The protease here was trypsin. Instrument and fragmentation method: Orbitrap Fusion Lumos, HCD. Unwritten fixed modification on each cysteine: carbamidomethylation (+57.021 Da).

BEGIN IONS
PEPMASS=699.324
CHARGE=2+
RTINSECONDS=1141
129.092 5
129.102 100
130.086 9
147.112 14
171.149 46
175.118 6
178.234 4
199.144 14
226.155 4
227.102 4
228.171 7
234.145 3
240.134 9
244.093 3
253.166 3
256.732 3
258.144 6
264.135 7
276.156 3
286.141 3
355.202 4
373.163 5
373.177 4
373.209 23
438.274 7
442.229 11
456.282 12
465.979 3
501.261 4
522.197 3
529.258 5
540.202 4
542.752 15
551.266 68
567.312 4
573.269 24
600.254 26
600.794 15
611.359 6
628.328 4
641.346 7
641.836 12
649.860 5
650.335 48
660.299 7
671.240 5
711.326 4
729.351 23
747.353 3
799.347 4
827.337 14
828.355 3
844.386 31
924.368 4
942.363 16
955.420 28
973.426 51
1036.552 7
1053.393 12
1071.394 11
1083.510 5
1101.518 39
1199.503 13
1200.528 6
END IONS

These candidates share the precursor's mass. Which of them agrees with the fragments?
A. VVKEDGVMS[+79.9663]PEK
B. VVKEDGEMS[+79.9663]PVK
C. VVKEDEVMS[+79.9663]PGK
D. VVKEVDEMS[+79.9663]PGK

Option A: VVKEDGVMS[+79.9663]PEK.

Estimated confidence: 99%
Ion assignments: 129.102 (y(1)-H2O); 551.266 (y(10)-H3PO4++); 973.426 (y(9)-H3PO4); 650.335 (parent-H3PO4++); 171.149 (a(2)); 1101.518 (y(10)-H3PO4); 844.386 (y(8)-H3PO4); 600.254 (y(10)++); 573.269 (y(5)-H3PO4); 373.209 (y(3)); 729.351 (y(7)-H3PO4); 942.363 (y(8)); 600.794 (y(11)-H3PO4++); 147.112 (y(1)); 199.144 (b(2)); 827.337 (y(7)); 1199.503 (y(10)); 456.282 (b(4)); 1053.393 (y(9)-H2O); 442.229 (y(4)-H3PO4); 1071.394 (y(9)); 130.086 (y(1)-NH3); 438.274 (b(4)-H2O); 228.171 (internal VK); 258.144 (y(2)-H2O); 671.240 (y(5)); 540.202 (y(4)); 355.202 (y(3)-H2O); 227.102 (internal PE); 628.328 (b(6)); 522.197 (y(4)-H2O); 276.156 (y(2))